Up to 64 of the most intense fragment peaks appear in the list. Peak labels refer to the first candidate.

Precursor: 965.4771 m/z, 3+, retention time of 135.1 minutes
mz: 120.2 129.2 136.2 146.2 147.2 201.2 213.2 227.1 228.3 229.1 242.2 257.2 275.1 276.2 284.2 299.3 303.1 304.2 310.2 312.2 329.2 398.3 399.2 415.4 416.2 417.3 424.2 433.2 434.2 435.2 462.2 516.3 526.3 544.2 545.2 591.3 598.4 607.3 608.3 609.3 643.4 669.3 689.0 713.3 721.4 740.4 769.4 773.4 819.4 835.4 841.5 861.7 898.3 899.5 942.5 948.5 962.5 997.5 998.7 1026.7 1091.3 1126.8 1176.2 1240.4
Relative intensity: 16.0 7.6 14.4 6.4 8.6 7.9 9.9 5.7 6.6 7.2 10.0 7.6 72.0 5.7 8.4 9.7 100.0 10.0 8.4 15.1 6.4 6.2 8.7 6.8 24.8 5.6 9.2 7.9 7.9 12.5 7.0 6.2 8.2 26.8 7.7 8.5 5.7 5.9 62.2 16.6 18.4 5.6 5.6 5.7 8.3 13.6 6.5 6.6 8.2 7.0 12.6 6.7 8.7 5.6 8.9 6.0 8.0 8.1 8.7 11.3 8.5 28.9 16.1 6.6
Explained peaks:
Imm-F: 120.2
y(1)-H2O: 129.2
Imm-Y: 136.2
y(1): 147.2
a(2): 275.1
b(2): 303.1
y(2): 310.2
b(3): 416.2
b(3) iso1: 417.3
y(3): 424.2
a(4): 516.3
b(4)-H2O: 526.3
b(4): 544.2
b(4) iso1: 545.2
y(5)-NH3: 591.3
y(5): 608.3
y(5) iso1: 609.3
b(5): 643.4
y(6): 721.4
y(12)++: 740.4
y(7): 835.4
y(8): 948.5
y(16)++: 962.5
y(17)++: 1026.7
y(18)++: 1091.3
y(19)++: 1126.8
y(20)++: 1176.2
y(21)++: 1240.4
Assignment: (+26)-EFIQVAEEAEQDFRDLLNIPSNYK
P(correct): 85%
Also possible: none
Calculated mass: 2893.4134 Da | Bonds covered: 15 of 23 | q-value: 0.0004 | Measured neutral mass: 2893.409 Da

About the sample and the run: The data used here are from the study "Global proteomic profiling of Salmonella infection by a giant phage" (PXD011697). Sample conditions: organism: Salmonella enterica serovar Typhimurium; material: cells; medium: M9CA medium with glucose. For digestion, trypsin was used. Instrument = Orbitrap Fusion Lumos. MS2 resolution: low (0.5 m/z tolerance).